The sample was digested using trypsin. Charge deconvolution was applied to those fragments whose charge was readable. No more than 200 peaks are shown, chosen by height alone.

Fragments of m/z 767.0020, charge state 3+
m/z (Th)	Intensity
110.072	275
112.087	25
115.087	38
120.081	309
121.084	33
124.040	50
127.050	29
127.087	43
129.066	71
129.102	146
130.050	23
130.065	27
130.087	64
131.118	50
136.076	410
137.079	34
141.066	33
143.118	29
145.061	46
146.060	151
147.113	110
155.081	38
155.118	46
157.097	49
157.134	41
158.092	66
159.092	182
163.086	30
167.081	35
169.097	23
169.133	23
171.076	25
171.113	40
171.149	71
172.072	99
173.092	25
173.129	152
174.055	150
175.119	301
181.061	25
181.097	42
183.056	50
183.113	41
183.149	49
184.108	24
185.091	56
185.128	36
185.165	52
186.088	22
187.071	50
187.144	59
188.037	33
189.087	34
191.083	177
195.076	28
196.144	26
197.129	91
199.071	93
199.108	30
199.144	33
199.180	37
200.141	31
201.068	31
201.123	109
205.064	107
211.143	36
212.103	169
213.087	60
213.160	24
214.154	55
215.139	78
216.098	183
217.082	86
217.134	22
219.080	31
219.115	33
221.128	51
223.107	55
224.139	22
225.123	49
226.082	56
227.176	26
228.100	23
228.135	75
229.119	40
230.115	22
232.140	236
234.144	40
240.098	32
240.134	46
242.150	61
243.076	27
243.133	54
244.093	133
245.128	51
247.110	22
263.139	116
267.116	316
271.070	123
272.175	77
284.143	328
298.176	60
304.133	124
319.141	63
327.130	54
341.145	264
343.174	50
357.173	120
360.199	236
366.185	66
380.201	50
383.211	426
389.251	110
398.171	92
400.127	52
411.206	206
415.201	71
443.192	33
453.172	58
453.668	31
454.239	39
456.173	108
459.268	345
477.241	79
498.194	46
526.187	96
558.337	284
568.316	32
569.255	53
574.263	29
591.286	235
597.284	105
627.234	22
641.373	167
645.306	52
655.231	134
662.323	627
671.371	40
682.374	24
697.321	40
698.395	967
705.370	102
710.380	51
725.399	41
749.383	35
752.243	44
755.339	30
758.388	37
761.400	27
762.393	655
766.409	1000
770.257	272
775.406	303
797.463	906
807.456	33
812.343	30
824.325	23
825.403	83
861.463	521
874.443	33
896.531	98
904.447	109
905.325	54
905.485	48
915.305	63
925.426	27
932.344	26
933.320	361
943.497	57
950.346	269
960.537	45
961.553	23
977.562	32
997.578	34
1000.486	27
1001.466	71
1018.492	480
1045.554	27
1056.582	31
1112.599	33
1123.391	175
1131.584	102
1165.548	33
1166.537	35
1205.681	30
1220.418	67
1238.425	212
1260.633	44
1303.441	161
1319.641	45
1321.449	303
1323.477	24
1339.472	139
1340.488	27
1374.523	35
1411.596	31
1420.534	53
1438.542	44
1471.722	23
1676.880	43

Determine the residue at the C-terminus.
R, that is, arginine.

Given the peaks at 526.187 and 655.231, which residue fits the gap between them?
Taking the difference yields 129.044, in agreement with glutamate (E), residue mass 129.043.

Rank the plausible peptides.
GSEDHEDYW(kyn)DTVVGM(ox)VVQGR
Chance of being right: 90%

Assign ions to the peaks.
Imm-H 110.072 | Imm-R-NH3 112.087 | b2-H2O+ 127.050 | Imm-Y 136.076 | Imm-Y isotope 137.079 | b2+ 145.061 | y1-NH3+ 158.092 | Imm-W 159.092 | y1+ 175.119 | y2+ 232.140 | internal VGM(ox) 304.133 | y3-NH3+ 343.174 | y3+ 360.199 | y4+ 459.268 | a5+ 498.194 | b5+ 526.187 | y5+ 558.337 | a6+ 627.234 | y6-CH4SO+ 641.373 | b6+ 655.231 | y7-CH4SO+ 698.395 | y6+ 705.370 | b7-H2O+ 752.243 | y7+ 762.393 | b7+ 770.257 | y8-CH4SO+ 797.463 | y8+ 861.463 | y9-CH4SO+ 896.531 | a8+ 905.325 | b8-H2O+ 915.305 | b8+ 933.320 | y9-NH3+ 943.497 | y9+ 960.537 | y10-CH4SO+ 997.578 | y11-CH4SO+ 1112.599 | b9+ 1123.391 | b10-H2O+ 1220.418 | b10+ 1238.425 | b11-H2O+ 1321.449 | b11+ 1339.472 | b12-H2O+ 1420.534 | b12+ 1438.542

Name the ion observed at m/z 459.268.
Ion: y4+. m/z: 459.268. Corresponds to the last 4 residues (VQGR), charge 1+.

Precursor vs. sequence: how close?
With a calculated m/z of 767.0026, the error comes to -0.7 ppm.